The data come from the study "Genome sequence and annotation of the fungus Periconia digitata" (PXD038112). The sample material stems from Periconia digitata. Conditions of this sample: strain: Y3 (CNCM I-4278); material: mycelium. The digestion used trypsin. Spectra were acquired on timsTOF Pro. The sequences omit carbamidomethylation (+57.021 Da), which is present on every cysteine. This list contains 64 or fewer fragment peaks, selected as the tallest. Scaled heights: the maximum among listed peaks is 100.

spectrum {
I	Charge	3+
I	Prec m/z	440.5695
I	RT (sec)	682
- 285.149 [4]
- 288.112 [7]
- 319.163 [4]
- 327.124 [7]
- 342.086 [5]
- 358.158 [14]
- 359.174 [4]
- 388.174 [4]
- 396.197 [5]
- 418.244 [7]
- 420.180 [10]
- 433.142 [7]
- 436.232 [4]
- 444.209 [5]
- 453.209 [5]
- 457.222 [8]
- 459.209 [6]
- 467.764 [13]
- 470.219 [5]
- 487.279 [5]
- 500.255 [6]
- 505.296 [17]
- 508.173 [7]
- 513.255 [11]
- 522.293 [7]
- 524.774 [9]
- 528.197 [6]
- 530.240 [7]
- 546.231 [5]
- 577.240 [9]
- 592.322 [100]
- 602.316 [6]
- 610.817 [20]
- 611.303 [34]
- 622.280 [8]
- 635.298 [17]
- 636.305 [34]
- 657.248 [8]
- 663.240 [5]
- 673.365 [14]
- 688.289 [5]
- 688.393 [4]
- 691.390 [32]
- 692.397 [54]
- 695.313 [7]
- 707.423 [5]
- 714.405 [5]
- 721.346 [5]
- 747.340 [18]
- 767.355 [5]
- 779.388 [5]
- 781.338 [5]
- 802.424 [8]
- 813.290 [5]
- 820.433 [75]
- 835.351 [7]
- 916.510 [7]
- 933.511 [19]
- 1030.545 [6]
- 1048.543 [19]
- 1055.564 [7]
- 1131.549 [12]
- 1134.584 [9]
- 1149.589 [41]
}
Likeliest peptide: VATDLEVSETKK
ID confidence: secure, 99%
Formula: C56H98N14O22
Theoretical neutral mass: 1318.6980 Da
Error: -8.6 ppm
Explained intensity: 49%
Bond coverage: 8 of 11
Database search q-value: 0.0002
Protein's organism: Periconia digitata
Peaks accounted for: 358.158 = int(DLE) | 457.222 = int(DLEV) | 487.279 = y4-H2O | 505.296 = y4 | 524.774 = y9++ | 592.322 = y5 | 610.817 = y11++ | 611.303 = b6-H2O | 691.390 = y6 | 802.424 = y7-H2O | 820.433 = y7 | 933.511 = y8 | 1048.543 = y9 | 1149.589 = y10